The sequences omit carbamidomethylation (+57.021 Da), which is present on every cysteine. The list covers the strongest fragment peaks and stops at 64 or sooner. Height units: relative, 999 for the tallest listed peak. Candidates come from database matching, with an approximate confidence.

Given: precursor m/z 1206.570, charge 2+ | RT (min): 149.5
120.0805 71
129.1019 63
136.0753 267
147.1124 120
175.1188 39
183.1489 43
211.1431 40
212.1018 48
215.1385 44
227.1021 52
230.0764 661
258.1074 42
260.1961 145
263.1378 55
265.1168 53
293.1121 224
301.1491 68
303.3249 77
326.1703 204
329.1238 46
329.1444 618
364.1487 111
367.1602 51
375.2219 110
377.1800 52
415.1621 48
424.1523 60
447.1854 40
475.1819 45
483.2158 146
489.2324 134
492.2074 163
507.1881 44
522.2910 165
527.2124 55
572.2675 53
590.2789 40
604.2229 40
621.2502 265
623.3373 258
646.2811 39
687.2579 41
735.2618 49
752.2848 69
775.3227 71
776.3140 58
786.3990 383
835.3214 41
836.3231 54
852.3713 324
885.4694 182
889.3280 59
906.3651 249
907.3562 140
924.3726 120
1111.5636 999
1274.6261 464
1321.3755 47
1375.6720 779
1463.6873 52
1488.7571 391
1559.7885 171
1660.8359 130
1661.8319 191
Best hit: DNVYEMTAITYPEVYTFDLK
How sure: 99%
Other contenders: none
Modifications: none; Calculated mass: 2411.1243 Da; Matched intensity: 84%; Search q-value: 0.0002; Neutral mass: 2411.125 Da; Order taken from the database: D1-N2, P12-E13
Peak annotations:
120.0805,Imm-F
129.1019,y1-H2O
136.0753,Imm-Y
147.1124,y1
215.1385,IT internal
227.1021,PE internal
230.0764,b2
260.1961,y2
263.1378,VY internal
265.1168,TY internal
293.1121,YE internal
301.1491,a3
326.1703,PEV internal
329.1444,b3
364.1487,TFD internal
375.2219,y3
377.1800,NVY internal
424.1523,YEM internal
475.1819,b4-NH3
489.2324,YPEV internal
492.2074,b4
522.2910,y4
527.2124,YTFD internal
590.2789,PEVYT internal
604.2229,b5-NH3
621.2502,b5
623.3373,y5
735.2618,b6-NH3
752.2848,b6
786.3990,y6
835.3214,b7-H2O
885.4694,y7
906.3651,b8-H2O
924.3726,b8
1111.5636,y9
1274.6261,y10
1375.6720,y11
1488.7571,y12
1559.7885,y13
1660.8359,y14
1661.8319,y14+i

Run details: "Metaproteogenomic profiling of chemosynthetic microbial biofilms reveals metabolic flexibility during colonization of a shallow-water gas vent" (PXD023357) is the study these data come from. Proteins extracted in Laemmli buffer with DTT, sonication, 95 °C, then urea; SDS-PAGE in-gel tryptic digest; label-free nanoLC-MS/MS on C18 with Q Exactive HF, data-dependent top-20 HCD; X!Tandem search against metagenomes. Experimental condition: organism: microbial mat metagenome (Epsilon- and Gammaproteobacteria); material: filamentous microbial biofilm; setting: shallow-water marine gas vent, about 3 m depth; extract: total protein, Laemmli buffer and urea, in-gel trypsin digest; method: label-free nanoLC-MS/MS, C18, Q Exactive HF, data-dependent acquisition. Peptides were generated by digestion with trypsin.